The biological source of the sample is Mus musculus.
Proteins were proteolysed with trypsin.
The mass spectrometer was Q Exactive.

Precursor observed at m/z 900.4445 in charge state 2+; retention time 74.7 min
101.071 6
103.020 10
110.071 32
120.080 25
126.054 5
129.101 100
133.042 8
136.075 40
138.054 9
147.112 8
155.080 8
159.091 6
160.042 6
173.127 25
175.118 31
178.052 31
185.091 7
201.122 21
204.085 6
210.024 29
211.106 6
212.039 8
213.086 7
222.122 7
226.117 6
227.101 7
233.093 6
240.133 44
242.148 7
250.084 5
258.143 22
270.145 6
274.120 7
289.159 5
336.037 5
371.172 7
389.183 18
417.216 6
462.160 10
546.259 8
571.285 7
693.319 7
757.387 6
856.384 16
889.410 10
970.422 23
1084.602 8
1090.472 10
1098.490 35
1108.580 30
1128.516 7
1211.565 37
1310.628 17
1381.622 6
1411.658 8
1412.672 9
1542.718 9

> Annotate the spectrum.
m/z 175.12: y1 +R
m/z 289.16: y2 +N
m/z 417.22: y3 +Q
m/z 546.26: y4 +E
m/z 693.32: y5 +F
m/z 856.38: y6 +Y
m/z 970.42: y7 +N
m/z 1098.49: y8 +Q
m/z 1211.57: y9 +L
m/z 1310.63: y10 +V
m/z 1411.66: y11 +T
m/z 1542.72: y12 +M
m/z 258.14: b2 +EK
m/z 389.18: b3 +M
m/z 240.13: b2-H2O
m/z 371.17: b3-H2O
m/z 571.29: b5-H2O
m/z 173.13: int TV-CO
m/z 201.12: int TV
m/z 233.09: int MT
m/z 242.15: int LQ
m/z 101.07: immonium Q
m/z 120.08: immonium F
m/z 136.08: immonium Y
m/z 1412.67: y11 13C

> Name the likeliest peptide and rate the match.
EKMTVLQNYFEQNR 99%